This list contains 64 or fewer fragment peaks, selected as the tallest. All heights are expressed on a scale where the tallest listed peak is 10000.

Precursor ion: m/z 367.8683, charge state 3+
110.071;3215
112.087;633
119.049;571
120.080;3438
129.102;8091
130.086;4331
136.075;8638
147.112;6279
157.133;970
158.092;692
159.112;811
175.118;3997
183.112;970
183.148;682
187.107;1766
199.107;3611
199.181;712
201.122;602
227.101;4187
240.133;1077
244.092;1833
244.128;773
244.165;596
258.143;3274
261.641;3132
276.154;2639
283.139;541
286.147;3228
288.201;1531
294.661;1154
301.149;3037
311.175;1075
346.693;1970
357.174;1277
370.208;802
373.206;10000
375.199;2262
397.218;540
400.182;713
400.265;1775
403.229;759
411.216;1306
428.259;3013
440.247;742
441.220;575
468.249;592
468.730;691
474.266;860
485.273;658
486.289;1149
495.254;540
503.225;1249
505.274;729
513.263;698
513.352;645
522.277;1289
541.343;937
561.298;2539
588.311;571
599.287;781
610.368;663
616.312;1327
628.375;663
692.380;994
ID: MKDQLLPEK
ID confidence: 99%
Elemental formula: C48H84N12O15S | Precursor mass error: -6.3 ppm | Explained intensity: 36% | Bonds covered: 5 of 8 | Precursor neutral mass: 1100.583 Da
Identified fragments: 129.102 (y1-H2O); 130.086 (y1-NH3); 147.112 (y1); 187.107 (y3²⁺); 258.143 (y2-H2O); 276.154 (y2); 357.174 (int DQL); 373.206 (y3); 485.273 (int KDQL); 486.289 (y4); 503.225 (b4); 588.311 (a5); 599.287 (b5-NH3); 616.312 (b5)

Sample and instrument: Species: Homo sapiens. Protease for the digest: trypsin. Mass spectrometer Orbitrap Exploris 480, fragmentation HCD.